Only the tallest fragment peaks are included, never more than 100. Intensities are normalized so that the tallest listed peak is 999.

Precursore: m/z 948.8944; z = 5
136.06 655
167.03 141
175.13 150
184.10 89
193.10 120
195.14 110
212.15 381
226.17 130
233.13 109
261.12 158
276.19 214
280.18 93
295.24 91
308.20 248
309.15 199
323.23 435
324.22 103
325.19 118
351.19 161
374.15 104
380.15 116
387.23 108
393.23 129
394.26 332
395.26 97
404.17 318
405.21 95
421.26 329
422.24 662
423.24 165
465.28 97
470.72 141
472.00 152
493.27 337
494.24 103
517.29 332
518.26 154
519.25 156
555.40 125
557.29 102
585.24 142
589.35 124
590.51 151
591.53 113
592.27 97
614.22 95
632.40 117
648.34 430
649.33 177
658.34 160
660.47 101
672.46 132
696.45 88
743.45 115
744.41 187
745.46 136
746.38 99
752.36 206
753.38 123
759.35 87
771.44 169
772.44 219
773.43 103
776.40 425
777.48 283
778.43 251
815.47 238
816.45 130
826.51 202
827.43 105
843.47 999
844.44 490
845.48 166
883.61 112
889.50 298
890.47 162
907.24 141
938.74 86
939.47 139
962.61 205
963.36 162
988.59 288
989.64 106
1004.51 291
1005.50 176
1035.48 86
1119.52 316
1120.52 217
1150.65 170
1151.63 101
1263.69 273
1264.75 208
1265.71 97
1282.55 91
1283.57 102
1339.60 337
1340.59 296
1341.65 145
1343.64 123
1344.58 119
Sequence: unknown
Precursor neutral mass: 4739.436 Da

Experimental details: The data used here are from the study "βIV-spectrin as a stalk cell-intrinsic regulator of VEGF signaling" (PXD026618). Sample source (organism): Mus musculus. Sample details: material: endothelial cells. Data acquired on Orbitrap Fusion Lumos. Expect fragment mass errors of up to 0.5 m/z.